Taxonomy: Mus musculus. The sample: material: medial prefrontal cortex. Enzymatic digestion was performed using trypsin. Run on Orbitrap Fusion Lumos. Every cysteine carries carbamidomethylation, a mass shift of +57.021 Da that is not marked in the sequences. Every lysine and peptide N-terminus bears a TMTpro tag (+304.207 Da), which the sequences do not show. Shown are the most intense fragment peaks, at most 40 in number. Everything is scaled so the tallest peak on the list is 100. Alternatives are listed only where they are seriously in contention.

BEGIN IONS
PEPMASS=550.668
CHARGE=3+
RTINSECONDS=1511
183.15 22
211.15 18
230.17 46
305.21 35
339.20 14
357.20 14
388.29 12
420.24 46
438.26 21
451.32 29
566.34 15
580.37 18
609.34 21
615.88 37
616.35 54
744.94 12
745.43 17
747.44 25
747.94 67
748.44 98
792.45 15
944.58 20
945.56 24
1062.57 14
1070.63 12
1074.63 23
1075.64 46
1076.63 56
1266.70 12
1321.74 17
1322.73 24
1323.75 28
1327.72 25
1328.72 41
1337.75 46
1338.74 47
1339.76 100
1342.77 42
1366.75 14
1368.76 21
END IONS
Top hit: DGRPLQVEK, highly likely, 90%
Mods: only the fixed ones | Elemental formula: C60[13C]14H126N16[15N]4O21 | Explained intensity: 15% | Bonds covered: 3 of 8 | Precursor neutral mass: 1648.982 Da | Residues whose order the peaks leave open: G2-V7
Annotation:
  305.21 cleaved tag
  357.20 b(4)-NH3++
  420.24 b(1)+
  451.32 y(1)+
  580.37 y(2)+
  615.88 y(8)++
  1070.63 b(7)+